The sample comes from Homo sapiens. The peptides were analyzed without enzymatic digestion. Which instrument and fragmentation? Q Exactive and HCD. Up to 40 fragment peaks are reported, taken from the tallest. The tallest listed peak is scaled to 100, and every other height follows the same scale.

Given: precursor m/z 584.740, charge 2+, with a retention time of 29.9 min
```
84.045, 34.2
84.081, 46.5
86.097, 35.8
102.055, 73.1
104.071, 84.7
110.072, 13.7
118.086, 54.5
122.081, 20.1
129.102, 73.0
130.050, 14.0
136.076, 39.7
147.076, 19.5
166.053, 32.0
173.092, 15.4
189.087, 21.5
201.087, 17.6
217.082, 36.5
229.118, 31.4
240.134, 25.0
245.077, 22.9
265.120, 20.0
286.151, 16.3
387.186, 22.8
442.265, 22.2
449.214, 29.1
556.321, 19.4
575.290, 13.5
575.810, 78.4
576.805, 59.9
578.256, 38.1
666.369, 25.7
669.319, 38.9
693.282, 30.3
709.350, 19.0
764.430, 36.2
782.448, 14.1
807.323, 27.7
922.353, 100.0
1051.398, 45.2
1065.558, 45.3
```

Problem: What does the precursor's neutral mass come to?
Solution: The m/z less the proton mass (1.00728), all multiplied by 2, is 1167.465 Da.

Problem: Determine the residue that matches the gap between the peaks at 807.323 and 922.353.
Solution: Gap of 115.030 observed, consistent with residue mass 115.027 for aspartate (D).

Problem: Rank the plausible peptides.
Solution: REYEDNDEV (99%)

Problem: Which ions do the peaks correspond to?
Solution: {"922.353": "b7", "102.055": "Imm-E", "118.086": "y1", "1051.398": "b8", "136.076": "Imm-Y", "578.256": "b4", "84.045": "Imm-E-H2O", "229.118": "y2-H2O", "693.282": "b5", "449.214": "b3", "807.323": "b6", "286.151": "b2"}

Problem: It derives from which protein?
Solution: Cleavage and polyadenylation specificity factor subunit 3 (CPSF3, Q9UKF6), residues 433 to 441.